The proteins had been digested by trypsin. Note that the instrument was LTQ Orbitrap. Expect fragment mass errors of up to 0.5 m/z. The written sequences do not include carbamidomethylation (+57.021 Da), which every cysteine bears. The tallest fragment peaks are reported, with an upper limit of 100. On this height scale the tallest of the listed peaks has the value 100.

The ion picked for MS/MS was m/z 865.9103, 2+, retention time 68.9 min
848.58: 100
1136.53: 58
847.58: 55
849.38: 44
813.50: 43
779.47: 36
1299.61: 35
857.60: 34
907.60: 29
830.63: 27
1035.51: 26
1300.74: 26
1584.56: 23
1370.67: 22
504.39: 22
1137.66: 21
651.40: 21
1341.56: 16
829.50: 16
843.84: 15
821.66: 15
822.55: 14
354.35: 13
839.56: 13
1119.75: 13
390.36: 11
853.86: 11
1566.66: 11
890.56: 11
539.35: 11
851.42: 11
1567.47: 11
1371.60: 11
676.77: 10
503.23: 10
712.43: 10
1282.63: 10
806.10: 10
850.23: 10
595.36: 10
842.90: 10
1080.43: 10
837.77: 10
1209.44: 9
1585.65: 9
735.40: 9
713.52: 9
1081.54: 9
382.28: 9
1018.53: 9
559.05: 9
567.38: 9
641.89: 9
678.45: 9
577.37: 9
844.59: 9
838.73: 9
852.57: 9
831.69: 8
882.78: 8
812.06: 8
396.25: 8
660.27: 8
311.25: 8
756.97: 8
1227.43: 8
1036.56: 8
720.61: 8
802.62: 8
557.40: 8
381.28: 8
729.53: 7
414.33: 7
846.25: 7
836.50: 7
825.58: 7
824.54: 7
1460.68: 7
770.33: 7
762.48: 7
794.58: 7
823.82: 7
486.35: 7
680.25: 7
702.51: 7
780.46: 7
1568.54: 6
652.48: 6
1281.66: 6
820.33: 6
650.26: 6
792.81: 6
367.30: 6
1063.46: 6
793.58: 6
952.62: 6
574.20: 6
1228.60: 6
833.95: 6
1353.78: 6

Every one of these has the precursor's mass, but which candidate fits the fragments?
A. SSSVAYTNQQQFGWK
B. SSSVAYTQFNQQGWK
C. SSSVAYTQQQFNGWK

C, namely SSSVAYTQQQFNGWK. The counts of b and y ions that match are 12 for A, 13 for B and 19 for C.

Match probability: 0.99
Matched peaks: y3 390.36, b5-H2O 414.33, y4-H2O 486.35, y4 504.39, a6 567.38, b6-H2O 577.37, b6 595.36, y10^2+ 650.26, y5 651.40, y5 M+1 652.48, b7-H2O 678.45, y12^2+ 735.40, y6-NH3 762.48, y6 779.47, y6 M+1 780.46, y14-H2O^2+ 813.50, b8 824.54, y7 907.60, b9 952.62, y8-NH3 1018.53, y8 1035.51, y8 M+1 1036.56, b10-NH3 1063.46, b10 1080.43, y9 1136.53, y9 M+1 1137.66, b11-H2O 1209.44, b11 1227.43, b11 M+1 1228.60, y10-H2O 1281.66, y10-NH3 1282.63, y10 1299.61, y10 M+1 1300.74, b12 1341.56, y11 1370.67, y11 M+1 1371.60, b14-H2O 1566.66, b14-H2O M+1 1567.47, b14 1584.56, b14 M+1 1585.65